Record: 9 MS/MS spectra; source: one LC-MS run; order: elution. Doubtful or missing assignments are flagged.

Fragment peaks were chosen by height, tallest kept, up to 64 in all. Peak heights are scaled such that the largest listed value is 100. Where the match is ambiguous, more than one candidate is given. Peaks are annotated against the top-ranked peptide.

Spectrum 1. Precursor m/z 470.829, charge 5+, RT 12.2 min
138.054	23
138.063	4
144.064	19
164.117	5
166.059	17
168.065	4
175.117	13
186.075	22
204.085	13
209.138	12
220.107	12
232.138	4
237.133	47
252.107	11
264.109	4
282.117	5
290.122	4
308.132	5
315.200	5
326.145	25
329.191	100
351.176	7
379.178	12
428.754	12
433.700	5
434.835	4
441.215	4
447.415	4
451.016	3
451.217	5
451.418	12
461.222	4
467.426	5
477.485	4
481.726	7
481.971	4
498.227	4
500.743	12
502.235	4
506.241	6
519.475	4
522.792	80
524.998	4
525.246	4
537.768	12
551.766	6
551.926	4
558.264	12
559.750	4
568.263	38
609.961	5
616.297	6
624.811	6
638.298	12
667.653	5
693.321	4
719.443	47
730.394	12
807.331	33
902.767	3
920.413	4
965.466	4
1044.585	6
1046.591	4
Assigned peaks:
175.117 → y1 +R
232.138 → y2 +G
329.191 → y3 +P
638.298 → y6 +GHD
568.263 → y10++
379.178 → y10+++
624.811 → y11++ +L
451.016 → y20^5
237.133 → b2 +VH
351.176 → b3 +N
433.700 → b8++
965.466 → b9 +V
551.766 → b10++ +H
559.750 → y10-NH3++
616.297 → y11-NH3++
209.138 → a2
467.426 → parent-NH3^5
264.109 → int. GHS-H2O
282.117 → int. GHS
461.222 → int. HSHV
498.227 → int. PERN(+0.98)
451.217 → y20^5 isotope
451.418 → y20^5 2nd isotope
ID: VHNPGHSHVHLPERN(+0.98)GHDPGR - fairly confident
Monoisotopic mass: 2349.1224 Da
Observed mass: 2349.109 Da
Stretches of unproven order: P4-H8, P12-N15, G16-D18

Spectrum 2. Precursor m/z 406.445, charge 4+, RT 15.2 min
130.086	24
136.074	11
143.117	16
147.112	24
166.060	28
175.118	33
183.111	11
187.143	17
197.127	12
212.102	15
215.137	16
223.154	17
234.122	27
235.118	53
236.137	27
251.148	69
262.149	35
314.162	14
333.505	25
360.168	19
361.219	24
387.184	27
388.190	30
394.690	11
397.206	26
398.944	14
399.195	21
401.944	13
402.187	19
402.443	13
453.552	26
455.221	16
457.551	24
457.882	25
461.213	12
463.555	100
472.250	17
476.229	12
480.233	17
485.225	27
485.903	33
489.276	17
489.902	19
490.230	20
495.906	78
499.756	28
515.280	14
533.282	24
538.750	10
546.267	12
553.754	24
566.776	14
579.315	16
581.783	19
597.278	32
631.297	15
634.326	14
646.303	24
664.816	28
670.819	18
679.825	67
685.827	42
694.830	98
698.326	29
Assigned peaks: no assignments
ID: unassigned
Observed mass: 1621.751 Da

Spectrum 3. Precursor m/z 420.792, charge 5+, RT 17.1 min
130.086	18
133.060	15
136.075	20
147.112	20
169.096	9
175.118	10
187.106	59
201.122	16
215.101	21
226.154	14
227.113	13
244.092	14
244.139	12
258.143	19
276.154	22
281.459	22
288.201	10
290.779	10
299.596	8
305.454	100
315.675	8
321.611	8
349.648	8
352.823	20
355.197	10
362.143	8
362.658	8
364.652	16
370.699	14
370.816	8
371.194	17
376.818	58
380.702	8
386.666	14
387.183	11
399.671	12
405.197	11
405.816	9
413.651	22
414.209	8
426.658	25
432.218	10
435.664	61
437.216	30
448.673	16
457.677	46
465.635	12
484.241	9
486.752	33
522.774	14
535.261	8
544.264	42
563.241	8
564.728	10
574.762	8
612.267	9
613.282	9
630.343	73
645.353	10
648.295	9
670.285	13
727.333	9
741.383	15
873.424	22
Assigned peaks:
147.112 → y1 +K
276.154 → y2 +E
405.197 → y3 +E
630.343 → y5 +PK
315.675 → y5++
873.424 → y7 +DQ
437.216 → y7++
486.752 → y8++ +V
544.264 → y9++ +D
670.285 → y11++ +D(+37.95)V
244.139 → b2 +SR
432.218 → b4 +TS
648.295 → b6 +TD
457.677 → b8++ +LD(+37.95)
564.728 → b10++ +VD
130.086 → y1-NH3
258.143 → y2-H2O
387.183 → y3-H2O
370.699 → y6-H2O++
371.194 → y6-NH3++
535.261 → y9-H2O++
227.113 → b2-NH3
414.209 → b4-H2O
448.673 → b8-H2O++
187.106 → int. VD-CO
215.101 → int. VD
226.154 → int. PK
244.092 → int. DQ
355.197 → int. PKE
484.241 → int. PKEE
ID: SRTSTDLDVDVDQPKEEK plus a calcium ion in place of two protons (+37.947 Da), site not determined - fairly confident
Observed mass: 2098.924 Da

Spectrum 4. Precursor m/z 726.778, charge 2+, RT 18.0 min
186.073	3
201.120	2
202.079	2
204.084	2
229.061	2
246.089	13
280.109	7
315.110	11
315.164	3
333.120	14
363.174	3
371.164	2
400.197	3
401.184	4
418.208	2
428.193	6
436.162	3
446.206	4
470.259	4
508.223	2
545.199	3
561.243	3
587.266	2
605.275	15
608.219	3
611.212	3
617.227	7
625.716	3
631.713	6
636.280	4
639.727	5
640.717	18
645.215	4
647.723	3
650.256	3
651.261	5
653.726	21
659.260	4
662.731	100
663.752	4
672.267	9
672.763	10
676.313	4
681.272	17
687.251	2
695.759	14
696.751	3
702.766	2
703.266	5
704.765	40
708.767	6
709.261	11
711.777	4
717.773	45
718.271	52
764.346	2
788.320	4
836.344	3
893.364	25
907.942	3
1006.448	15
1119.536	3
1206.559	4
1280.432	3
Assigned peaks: no assignments
ID: no peptide assigned
Observed mass: 1451.541 Da

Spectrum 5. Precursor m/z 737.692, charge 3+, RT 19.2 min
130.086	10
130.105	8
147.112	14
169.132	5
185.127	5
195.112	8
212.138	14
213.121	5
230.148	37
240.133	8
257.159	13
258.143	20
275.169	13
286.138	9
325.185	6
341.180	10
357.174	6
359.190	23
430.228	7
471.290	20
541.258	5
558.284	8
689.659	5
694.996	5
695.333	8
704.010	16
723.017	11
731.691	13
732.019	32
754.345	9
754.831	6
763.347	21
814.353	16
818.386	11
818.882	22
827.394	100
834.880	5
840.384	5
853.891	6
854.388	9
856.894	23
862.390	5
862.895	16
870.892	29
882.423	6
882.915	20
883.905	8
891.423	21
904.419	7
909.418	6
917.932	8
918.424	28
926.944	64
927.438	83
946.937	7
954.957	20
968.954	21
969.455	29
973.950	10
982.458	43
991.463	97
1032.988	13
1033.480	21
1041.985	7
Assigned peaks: no assignments
ID: no peptide assigned
Observed mass: 2210.054 Da

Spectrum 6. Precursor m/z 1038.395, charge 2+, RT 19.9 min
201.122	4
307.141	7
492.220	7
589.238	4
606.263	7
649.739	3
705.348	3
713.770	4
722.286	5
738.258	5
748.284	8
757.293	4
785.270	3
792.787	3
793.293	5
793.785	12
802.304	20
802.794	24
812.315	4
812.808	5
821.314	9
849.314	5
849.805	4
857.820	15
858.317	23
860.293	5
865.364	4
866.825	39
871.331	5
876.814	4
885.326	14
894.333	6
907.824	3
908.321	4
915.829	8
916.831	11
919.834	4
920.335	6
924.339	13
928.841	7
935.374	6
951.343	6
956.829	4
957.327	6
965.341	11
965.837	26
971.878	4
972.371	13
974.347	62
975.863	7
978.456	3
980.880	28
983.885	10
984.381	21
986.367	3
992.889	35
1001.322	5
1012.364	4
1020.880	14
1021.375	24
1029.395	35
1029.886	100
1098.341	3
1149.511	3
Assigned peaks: no assignments
ID: unknown
Observed mass: 2074.775 Da

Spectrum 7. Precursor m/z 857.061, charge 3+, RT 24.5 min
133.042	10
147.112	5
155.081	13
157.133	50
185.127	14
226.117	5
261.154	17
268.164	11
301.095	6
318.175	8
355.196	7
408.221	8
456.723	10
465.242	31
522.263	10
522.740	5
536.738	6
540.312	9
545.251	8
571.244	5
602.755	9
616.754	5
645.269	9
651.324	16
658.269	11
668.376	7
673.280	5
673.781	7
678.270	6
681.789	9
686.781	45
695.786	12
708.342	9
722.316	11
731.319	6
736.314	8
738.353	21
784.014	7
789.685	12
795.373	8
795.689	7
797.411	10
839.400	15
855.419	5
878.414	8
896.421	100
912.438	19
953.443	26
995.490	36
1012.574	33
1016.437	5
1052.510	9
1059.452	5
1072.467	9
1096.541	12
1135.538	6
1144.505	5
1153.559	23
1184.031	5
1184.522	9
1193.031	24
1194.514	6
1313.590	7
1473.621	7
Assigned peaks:
147.112 → y1 +K
261.154 → y2 +N
408.221 → y3 +F
465.242 → y4 +G
651.324 → y5 +W
738.353 → y6 +S
839.400 → y7 +T
896.421 → y8 +G
995.490 → y9 +V
1096.541 → y10 +T
1153.559 → y11 +G
1313.590 → y12 +C(+57.02)
1059.452 → y18++
1144.505 → y20++ +GL
1193.031 → y21++ +P
795.689 → y21+++
185.127 → b2 +AL
878.414 → y8-H2O
1135.538 → y11-H2O
1184.031 → y21-H2O++
1184.522 → y21-NH3++
1072.467 → b20-H2O++
157.133 → a2
155.081 → int. PG
268.164 → int. LPG
355.196 → int. PGLS
540.312 → int. PGLSK(+57.02)
133.042 → Imm-C(cam)
ID: ALPGLSK(+57.02)QEDC(+57.02)C(+57.02)GTVGTSWGFNK - tentative or ALPGLSKQE(+57.02)DC(+57.02)C(+57.02)GTVGTSWGFNK - doubtful or ALPGLSKQED(+57.02)C(+57.02)C(+57.02)GTVGTSWGFNK - doubtful
The doubt is over which residue is modified.
Observed mass: 2568.161 Da

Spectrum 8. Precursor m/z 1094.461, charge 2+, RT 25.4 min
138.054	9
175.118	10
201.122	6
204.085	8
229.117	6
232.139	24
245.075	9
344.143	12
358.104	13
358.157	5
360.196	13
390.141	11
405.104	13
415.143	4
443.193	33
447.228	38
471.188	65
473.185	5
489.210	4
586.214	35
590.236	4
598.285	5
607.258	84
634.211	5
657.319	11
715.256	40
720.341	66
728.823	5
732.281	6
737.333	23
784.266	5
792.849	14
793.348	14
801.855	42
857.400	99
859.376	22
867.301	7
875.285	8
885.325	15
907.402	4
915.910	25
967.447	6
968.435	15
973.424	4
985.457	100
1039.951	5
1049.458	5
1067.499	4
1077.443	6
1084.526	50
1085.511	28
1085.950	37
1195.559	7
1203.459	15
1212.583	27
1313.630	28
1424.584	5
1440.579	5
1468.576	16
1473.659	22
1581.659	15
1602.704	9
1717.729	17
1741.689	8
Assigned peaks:
175.118 → y1 +R
232.139 → y2 +G
360.196 → y3 +Q
447.228 → y4 +S
607.258 → y5 +C(+57.02)
720.341 → y6 +L
857.400 → y7 +H
985.457 → y8 +Q
1084.526 → y9 +V
1212.583 → y10 +Q
1313.630 → y11 +T
657.319 → y11++
1473.659 → y12 +C(+57.02)
737.333 → y12++
1602.704 → y13 +E
801.855 → y13++
1717.729 → y14 +D
915.910 → y15++ +I
973.424 → y16++ +D
358.104 → b3 +C(+39.99)VD
471.188 → b4 +I
586.214 → b5 +D
715.256 → b6 +E
875.285 → b7 +C(+57.02)
1203.459 → b10 +TQV
1468.576 → b12 +QH
1581.659 → b13 +L
1741.689 → b14 +C(+57.02)
590.236 → y5-NH3
967.447 → y8-H2O
968.435 → y8-NH3
1067.499 → y9-NH3
1195.559 → y10-NH3
598.285 → y10-NH3++
728.823 → y12-NH3++
792.849 → y13-H2O++
793.348 → y13-NH3++
907.402 → y15-NH3++
443.193 → a4
1440.579 → a12
1085.950 → parent-NH3++
201.122 → int. DI-CO
229.117 → int. DI
245.075 → int. DE
344.143 → int. DID
358.157 → int. IDE
390.141 → int. C(+57.02)TQ
405.104 → int. DEC(+57.02)
473.185 → int. DIDE
489.210 → int. C(+57.02)TQV
ID: C(+39.99)VDIDEC(+57.02)TQVQHLC(+57.02)SQGR - leaning
Observed mass: 2186.907 Da

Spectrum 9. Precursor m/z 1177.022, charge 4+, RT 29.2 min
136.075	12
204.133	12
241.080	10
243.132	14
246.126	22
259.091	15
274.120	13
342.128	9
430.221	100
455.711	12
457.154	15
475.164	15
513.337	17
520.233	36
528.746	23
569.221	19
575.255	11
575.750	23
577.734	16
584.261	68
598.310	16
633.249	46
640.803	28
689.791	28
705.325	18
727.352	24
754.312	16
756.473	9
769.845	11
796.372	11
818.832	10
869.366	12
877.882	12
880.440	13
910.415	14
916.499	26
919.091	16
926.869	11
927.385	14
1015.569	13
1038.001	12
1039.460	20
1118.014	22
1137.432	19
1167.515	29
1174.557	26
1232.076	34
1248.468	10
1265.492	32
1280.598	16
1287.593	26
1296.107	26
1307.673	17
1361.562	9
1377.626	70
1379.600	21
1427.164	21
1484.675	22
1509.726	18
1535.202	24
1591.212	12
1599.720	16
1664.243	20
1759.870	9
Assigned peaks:
204.133 → y2 +GK
513.337 → y5 +PLV
756.473 → y7 +SR
916.499 → y8 +C(+57.02)
1015.569 → y9 +V
1307.673 → y11 +EY
1509.726 → y13 +SD
1759.870 → y15 +HL
880.440 → y15++
1038.001 → y17++ +WE
1118.014 → y18++ +C(+57.02)
1174.557 → y19++ +L
1232.076 → y20++ +D
1296.107 → y21++ +Q
1377.626 → y22++ +Y
1427.164 → y23++ +V
1484.675 → y24++ +D
1535.202 → y25++ +T
1599.720 → y26++ +E
1664.243 → y27++ +E
274.120 → b2 +C(+57.02)I
430.221 → b3 +R
598.310 → b5 +PA
727.352 → b6 +E
1137.432 → b9 +S(+79.97)NE
569.221 → b9++
1265.492 → b10 +Q
633.249 → b10++
689.791 → b11++ +I
754.312 → b12++ +E
818.832 → b13++ +E
926.869 → b15++ +TD
1287.593 → y21-NH3++
1591.212 → y26-NH3++
796.372 → b7-H3PO4
910.415 → b8-H3PO4
455.711 → b8-H3PO4++
1039.460 → b9-H3PO4
520.233 → b9-H3PO4++
1167.515 → b10-H3PO4
1248.468 → b10-NH3
584.261 → b10-H3PO4++
1280.598 → b11-H3PO4
640.803 → b11-H3PO4++
705.325 → b12-H3PO4++
769.845 → b13-H3PO4++
877.882 → b15-H3PO4++
246.126 → a2
241.080 → int. EE-H2O
243.132 → int. IE
259.091 → int. EE
475.164 → int. EETD
136.075 → Imm-Y
ID: C(+57.02)IRPAES(+79.97)NEQIEETDVYQDLC(+57.02)WEHLSDEYVC(+57.02)SRPLVGK - confident
Monoisotopic mass: 4704.0608 Da
Observed mass: 4704.059 Da
Stretches of unproven order: C1-I2, P4-A5, S7-E9, W22-E23, H24-L25, S26-D27, E28-Y29, S32-R33, P34-V36, G37-K38

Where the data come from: Source species: Homo sapiens. Purified proteins reduced (TCEP/urea), alkylated with iodoacetamide, trypsin digested, ZipTip C18 desalted; nano-LC on EasySpray PepMap C18, 30 min gradient, Q Exactive positive mode, top-10 HCD DDA. Conditions of this sample: strain: HEK293T; material: recombinant protein purified from conditioned medium; genotype: wild type; protein: LTBP1. The proteins had been digested by trypsin. Acquisition details: instrument Q Exactive, fragmentation HCD.